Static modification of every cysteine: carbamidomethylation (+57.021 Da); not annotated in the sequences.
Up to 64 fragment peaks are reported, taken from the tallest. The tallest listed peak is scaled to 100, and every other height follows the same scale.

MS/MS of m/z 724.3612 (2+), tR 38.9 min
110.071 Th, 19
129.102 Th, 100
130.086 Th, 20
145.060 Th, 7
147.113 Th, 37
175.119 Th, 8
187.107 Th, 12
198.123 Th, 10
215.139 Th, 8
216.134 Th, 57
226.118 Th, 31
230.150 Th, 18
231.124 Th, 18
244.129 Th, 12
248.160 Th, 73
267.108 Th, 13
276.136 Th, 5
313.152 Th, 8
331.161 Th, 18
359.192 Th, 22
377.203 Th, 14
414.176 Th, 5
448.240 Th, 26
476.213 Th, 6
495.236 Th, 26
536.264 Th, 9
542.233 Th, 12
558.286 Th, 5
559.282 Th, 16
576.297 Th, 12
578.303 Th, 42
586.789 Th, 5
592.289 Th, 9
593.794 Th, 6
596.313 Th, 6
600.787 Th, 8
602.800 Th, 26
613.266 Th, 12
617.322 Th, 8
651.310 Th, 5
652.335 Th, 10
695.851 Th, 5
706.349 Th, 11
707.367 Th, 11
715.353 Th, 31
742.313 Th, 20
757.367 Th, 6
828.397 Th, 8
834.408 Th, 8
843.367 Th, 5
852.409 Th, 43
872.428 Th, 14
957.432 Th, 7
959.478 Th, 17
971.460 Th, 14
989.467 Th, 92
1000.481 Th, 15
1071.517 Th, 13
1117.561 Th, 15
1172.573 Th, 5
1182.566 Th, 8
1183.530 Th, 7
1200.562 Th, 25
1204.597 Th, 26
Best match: GSVSKHEFQAETK
Chance of being right: 99%
Mods: none; Monoisotopic mass: 1446.7103 Da; Backbone bonds with an ion: 11 of 12; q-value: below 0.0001; Protein match: Heat shock protein 75 kDa, mitochondrial (Trap1, Q9CQN1); Observed mass: 1446.708 Da; Residues the ladder does not order: E7-F8
Ion assignments: {"147.113": "y1+ +K", "248.160": "y2+ +T", "377.203": "y3+ +E", "448.240": "y4+ +A", "576.297": "y5+ +Q", "852.409": "y7+ +EF", "989.467": "y8+ +H", "495.236": "y8++", "1117.561": "y9+ +K", "559.282": "y9++", "1204.597": "y10+ +S", "602.800": "y10++", "652.335": "y11++ +V", "695.851": "y12++ +S", "145.060": "b2+ +GS", "244.129": "b3+ +V", "331.161": "b4+ +S", "596.313": "b6+ +KH", "872.428": "b8+ +EF", "1000.481": "b9+ +Q", "1071.517": "b10+ +A", "536.264": "b10++", "1200.562": "b11+ +E", "600.787": "b11++", "651.310": "b12++ +T", "129.102": "y1-H2O+", "130.086": "y1-NH3+", "230.150": "y2-H2O+", "359.192": "y3-H2O+", "558.286": "y5-H2O+", "971.460": "y8-H2O+", "593.794": "y10-H2O++", "226.118": "b3-H2O+", "313.152": "b4-H2O+", "578.303": "b6-H2O+", "1183.530": "b11-NH3+", "216.134": "a3+", "1172.573": "a11+", "715.353": "precursor-H2O++", "187.107": "SV internal", "267.108": "HE internal", "276.136": "FQ internal", "414.176": "HEF internal", "476.213": "EFQA internal", "542.233": "HEFQ internal", "110.071": "imm(H)"}

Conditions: Source species: Mus musculus. The enzyme used for digestion was trypsin. Tandem mass spectra were obtained on Orbitrap Exploris 480 by means of HCD fragmentation.